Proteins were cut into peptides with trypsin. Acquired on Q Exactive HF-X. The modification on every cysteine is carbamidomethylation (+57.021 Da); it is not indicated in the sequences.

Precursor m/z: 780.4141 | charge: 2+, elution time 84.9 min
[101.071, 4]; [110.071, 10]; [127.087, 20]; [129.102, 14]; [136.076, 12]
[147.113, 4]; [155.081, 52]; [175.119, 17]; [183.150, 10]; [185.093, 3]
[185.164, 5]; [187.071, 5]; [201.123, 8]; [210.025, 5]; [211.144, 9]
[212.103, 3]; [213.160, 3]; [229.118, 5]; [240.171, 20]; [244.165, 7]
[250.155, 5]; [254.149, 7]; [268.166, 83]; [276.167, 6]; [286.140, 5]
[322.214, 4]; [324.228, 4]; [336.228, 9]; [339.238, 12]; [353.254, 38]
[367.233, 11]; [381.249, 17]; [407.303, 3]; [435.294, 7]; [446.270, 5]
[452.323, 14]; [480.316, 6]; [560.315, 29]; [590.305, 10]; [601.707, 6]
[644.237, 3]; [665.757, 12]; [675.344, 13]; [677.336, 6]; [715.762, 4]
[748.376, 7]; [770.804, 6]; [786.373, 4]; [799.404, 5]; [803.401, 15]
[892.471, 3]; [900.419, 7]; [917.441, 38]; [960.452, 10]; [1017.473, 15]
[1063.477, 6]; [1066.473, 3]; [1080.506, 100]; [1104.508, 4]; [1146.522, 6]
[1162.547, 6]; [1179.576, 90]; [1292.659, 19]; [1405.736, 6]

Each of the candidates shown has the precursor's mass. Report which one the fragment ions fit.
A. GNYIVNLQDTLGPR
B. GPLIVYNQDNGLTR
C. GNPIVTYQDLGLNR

The answer is GPLIVYNQDNGLTR, option B.

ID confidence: near certain, 99%
Peak labels:
175.119	y1
276.167	y2
446.270	y4
560.315	y5
675.344	y6
803.401	y7
917.441	y8
1080.506	y9
1179.576	y10
1292.659	y11
1405.736	y12
155.081	b2
268.166	b3
381.249	b4
480.316	b5
786.373	y7-NH3
900.419	y8-NH3
1063.477	y9-NH3
1162.547	y10-NH3
250.155	b3-H2O
127.087	a2
240.171	a3
353.254	a4
452.323	a5
183.150	int. PL-CO
185.164	int. IV-CO
211.144	int. PL
213.160	int. IV
324.228	int. PLI
101.071	imm Q
136.076	imm Y